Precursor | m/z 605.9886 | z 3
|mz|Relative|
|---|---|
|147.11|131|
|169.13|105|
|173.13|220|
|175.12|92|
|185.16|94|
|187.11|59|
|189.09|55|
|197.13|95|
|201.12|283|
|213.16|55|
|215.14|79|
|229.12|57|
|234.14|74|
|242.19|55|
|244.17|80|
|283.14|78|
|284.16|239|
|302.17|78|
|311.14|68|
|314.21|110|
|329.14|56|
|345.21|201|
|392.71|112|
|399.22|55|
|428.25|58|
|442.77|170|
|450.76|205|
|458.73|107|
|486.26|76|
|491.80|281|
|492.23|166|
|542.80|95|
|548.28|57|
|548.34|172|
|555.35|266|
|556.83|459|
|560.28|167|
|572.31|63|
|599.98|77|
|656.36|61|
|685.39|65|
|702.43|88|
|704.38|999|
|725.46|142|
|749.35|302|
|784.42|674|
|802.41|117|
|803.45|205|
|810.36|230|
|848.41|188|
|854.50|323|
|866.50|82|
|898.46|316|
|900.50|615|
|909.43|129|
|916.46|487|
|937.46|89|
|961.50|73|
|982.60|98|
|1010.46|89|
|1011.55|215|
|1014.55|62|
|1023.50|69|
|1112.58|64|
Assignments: 147.11 (y1); 234.14 (y2); 492.23 (y4); 704.38 (y6); 803.45 (y7); 900.50 (y8); 450.76 (y8++); 1014.55 (y9); 242.19 (b2); 555.35 (b5); 802.41 (b7); 916.46 (b8); 458.73 (b8++); 1112.58 (b10); 548.28 (b10-NH3++)
Leading candidate: IKELASC(cam)NPVVLEESK (0.99)
PTMs: carbamidomethylation on C7; Elemental formula: C78H134N20O27S; Calculated monoisotopic mass: 1814.9448 Da; Precursor mass error: -0.5 ppm; Cleavages seen: 9 of 15; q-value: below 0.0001; Protein match: Chromodomain Y-like protein (CDYL, Q9Y232); Residues: 537-552; Organism: Homo sapiens; Residues whose order the peaks leave open: I1-K2, E3-A5, S6-C7, V11-L12

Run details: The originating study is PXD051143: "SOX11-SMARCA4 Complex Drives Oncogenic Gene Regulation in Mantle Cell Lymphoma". Organism of origin: Homo sapiens. Conditions of this sample: strain: JVM2; material: nuclear protein extract; genotype: BioID2-SOX11 fusion; treatment: doxycycline 0.1 ug/mL and biotin 50 uM; time: 24 h; extract: streptavidin pull-down of biotinylated proteins. Proteins were digested with trypsin. The peptide ions were fragmented by HCD; the mass spectrometer was Orbitrap Fusion Lumos.